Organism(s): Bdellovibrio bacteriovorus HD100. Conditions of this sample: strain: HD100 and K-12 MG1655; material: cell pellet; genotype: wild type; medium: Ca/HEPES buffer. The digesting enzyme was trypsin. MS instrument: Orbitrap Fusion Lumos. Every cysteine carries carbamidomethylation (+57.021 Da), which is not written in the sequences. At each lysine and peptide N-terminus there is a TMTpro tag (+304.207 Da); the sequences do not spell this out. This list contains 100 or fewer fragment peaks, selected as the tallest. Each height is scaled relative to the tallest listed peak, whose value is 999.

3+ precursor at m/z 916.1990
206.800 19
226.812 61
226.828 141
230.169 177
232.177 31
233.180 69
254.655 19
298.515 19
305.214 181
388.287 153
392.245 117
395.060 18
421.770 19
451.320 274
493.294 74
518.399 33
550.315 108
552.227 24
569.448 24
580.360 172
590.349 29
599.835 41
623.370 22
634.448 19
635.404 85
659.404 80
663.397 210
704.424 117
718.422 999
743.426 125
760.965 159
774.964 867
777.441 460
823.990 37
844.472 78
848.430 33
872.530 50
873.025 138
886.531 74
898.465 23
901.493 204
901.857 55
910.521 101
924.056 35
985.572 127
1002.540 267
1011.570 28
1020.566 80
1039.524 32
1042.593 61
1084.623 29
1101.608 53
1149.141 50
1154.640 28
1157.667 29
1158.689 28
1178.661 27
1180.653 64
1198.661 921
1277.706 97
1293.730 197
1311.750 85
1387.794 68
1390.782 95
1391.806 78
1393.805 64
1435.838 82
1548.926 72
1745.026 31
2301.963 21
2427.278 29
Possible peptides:
#1 STGINPEKIPVTGTYEK (confident, 99%)
Elemental formula: C105[13C]21H207N23[15N]6O37
Monoisotopic mass: 2745.5734 Da
Share of listed intensity explained: 74%
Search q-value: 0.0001
Observed mass: 2745.575 Da
Labelled peaks: 718.422 [b(8)²⁺]; 1198.661 [y(8)]; 774.964 [b(9)²⁺]; 777.441 [b(5)]; 451.320 [y(1)]; 1002.540 [y(6)]; 663.397 [b(4)]; 901.493 [y(5)]; 1293.730 [y(9)-H2O]; 305.214 [tag ion]; 580.360 [y(2)]; 873.025 [b(11)²⁺]; 985.572 [y(12)²⁺]; 743.426 [y(3)]; 392.245 [b(1)]; 550.315 [b(3)]; 910.521 [precursor-NH3³⁺]; 1311.750 [y(9)]; 635.404 [a(4)]; 1435.838 [b(8)]; 659.404 [int PEK]; 844.472 [y(4)]; 493.294 [b(2)]; 1548.926 [b(9)]; 1180.653 [y(8)-H2O]; 1042.593 [y(13)²⁺]; 1101.608 [y(7)]; 872.530 [y(10)²⁺]; 599.835 [y(8)²⁺]